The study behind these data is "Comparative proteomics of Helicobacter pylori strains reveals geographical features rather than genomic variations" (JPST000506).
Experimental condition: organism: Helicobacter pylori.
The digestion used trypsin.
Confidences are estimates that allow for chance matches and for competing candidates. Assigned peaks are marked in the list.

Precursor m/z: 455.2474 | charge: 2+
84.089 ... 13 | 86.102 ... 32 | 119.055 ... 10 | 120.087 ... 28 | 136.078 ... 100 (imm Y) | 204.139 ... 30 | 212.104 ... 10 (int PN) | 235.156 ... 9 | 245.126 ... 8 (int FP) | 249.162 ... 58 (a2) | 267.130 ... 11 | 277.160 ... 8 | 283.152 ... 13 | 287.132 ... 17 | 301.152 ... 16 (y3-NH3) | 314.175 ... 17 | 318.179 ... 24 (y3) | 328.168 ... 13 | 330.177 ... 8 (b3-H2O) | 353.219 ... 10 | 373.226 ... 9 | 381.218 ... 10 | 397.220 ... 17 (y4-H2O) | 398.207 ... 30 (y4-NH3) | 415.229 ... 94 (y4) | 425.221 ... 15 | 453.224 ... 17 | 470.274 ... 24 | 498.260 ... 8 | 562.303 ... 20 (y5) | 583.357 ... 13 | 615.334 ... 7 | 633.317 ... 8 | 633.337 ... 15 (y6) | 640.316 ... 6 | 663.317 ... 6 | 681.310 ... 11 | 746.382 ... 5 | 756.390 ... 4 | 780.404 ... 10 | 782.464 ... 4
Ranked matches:
1. YLAFPNGK (near certain)
Formula: C44H64N10O11
Calculated mass: 908.4756 Da
Precursor mass error: +5.1 ppm
Matched intensity: 52%
Bonds covered: 4 of 7
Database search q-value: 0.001
Stretches of unproven order: Y1-L2, N6-K8